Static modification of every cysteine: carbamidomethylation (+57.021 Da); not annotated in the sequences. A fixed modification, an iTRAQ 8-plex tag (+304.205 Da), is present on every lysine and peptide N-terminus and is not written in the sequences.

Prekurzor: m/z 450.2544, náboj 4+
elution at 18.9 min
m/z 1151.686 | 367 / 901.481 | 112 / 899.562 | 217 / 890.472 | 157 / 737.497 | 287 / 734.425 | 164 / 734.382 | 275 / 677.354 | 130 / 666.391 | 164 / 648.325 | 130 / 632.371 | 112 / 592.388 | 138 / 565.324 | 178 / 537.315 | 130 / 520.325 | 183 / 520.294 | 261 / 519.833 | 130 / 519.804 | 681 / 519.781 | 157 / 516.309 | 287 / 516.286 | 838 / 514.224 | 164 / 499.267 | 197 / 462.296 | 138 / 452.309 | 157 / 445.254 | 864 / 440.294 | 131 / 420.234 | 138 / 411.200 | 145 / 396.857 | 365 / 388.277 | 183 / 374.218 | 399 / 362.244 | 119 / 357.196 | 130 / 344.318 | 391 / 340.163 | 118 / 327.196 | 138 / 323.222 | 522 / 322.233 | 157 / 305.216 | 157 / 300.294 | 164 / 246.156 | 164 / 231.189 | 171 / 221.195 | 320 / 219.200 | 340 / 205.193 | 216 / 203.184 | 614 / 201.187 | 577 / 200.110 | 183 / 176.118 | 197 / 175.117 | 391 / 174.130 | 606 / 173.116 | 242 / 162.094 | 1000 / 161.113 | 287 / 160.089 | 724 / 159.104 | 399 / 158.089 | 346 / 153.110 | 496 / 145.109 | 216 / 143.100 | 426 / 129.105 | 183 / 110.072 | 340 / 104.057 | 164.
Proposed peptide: KEGDLMAAQAR - very strong
Elemental formula: C62[13C]14H132N22[15N]2O23S
Monoisotopic mass: 1797.0028 Da
Intensity explained: 22%
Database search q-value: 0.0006
Organism: Felis catus
Order not fixed by the main ion series: K1-G3
Peak identities: y1 = 175.12, y2 = 246.16, y3 = 374.22, y4 = 445.25, b3²⁺ = 462.30, y5-NH3 = 499.27, y5 = 516.29, b4²⁺ = 519.80, b5 = 1151.69

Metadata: The analysed material came from Felis catus. Experimental condition: time: 7 days post-infection. Digest: trypsin. Source instrument: TripleTOF 5600.